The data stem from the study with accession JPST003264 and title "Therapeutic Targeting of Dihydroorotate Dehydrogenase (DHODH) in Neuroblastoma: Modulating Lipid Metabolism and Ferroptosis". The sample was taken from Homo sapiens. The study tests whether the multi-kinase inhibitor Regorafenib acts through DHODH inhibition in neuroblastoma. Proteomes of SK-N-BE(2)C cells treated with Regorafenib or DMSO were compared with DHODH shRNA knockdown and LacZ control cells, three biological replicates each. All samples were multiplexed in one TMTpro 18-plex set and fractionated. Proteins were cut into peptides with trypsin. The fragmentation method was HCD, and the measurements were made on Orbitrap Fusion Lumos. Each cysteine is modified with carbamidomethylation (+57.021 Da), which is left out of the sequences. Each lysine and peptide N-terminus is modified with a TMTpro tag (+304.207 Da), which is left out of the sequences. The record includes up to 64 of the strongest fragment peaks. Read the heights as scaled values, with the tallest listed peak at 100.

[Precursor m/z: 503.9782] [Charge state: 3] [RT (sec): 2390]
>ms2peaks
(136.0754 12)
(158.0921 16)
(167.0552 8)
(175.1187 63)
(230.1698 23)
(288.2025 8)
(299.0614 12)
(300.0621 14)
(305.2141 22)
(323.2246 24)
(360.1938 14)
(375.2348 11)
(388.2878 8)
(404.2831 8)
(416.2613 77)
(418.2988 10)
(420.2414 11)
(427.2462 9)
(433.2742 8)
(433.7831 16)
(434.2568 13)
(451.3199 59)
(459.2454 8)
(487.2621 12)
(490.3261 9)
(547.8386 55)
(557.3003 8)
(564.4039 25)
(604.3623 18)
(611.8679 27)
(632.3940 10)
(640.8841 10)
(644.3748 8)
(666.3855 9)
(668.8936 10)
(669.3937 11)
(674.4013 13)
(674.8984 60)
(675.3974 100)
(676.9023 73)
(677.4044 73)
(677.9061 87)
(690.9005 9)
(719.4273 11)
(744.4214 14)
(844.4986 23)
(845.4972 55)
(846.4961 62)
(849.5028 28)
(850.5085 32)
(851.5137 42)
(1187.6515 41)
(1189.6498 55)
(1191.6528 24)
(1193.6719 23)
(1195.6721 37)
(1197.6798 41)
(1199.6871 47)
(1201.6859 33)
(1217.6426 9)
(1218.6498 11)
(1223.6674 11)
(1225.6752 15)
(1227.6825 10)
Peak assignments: 175.12 [y1 +R], 288.20 [y2 +I], 416.26 [y3 +Q], 644.37 [y5 +LD], 434.26 [b1 +E], 433.78 [b2^2+ +K], 490.33 [b3^2+ +L], 547.84 [b4^2+ +D], 611.87 [b5^2+ +Q], 158.09 [y1-NH3], 305.21 [tag ion]
Possible sequences: {"EKLDQIR": 0.70, "EKLDQLR": 0.30}